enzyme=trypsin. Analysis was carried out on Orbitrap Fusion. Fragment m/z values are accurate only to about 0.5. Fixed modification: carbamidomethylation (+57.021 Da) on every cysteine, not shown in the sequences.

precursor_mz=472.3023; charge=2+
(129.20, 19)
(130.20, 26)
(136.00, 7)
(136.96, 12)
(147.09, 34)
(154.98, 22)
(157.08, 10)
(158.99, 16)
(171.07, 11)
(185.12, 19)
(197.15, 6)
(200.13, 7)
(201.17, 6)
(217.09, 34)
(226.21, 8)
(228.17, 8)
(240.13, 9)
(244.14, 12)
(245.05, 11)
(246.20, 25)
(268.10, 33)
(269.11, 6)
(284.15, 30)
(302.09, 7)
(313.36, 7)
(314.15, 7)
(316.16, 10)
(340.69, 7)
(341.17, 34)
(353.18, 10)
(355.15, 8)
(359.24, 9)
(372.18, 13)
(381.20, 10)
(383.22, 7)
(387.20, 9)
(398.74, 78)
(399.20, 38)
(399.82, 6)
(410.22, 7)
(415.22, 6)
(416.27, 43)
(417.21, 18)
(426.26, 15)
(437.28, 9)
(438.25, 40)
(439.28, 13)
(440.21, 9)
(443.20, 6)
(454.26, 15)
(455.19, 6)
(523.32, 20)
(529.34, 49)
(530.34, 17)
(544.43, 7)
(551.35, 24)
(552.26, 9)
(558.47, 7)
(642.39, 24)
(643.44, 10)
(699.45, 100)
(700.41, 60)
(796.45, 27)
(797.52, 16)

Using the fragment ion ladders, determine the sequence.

From precursor m/z 472.3023 and charge 2+, the neutral mass comes to 942.590 Da.

y ions read from the C-terminal end; the starting point is water plus a proton (19.018):
y1 147.09: +128.07 = K/Q
y2 246.20: +99.11 = V
y3 359.24: +113.04 = L/I
y4 416.27: +57.03 = G
y5 529.34: +113.07 = L/I
y6 642.39: +113.05 = L/I
y7 699.45: +57.06 = G
y8 796.45: +97.00 = P
Subtracting the last y ion from MH+: 147.15 = F

b fragments, read from the N-terminus, starting with one proton (1.007):
b ion 302.09: +301.08 = perhaps D + W (order unknown)
b ion 415.22: +113.13 = L/I

The matching peptide is FPGIIGIVK; 942.590 Da is its calculated mass. Note that the steps do not separate L from I or K from Q.

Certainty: 99%
Labelled peaks: 147.09 is y1 | 217.09 is a2 | 228.17 is y2-H2O | 246.20 is y2 | 284.15 is b3-H2O | 302.09 is b3 | 341.17 is y3-H2O | 359.24 is y3 | 387.20 is a4 | 398.74 is y8++ | 415.22 is b4 | 416.27 is y4 | 529.34 is y5 | 530.34 is y5 isotope | 642.39 is y6 | 643.44 is y6 isotope | 699.45 is y7 | 796.45 is y8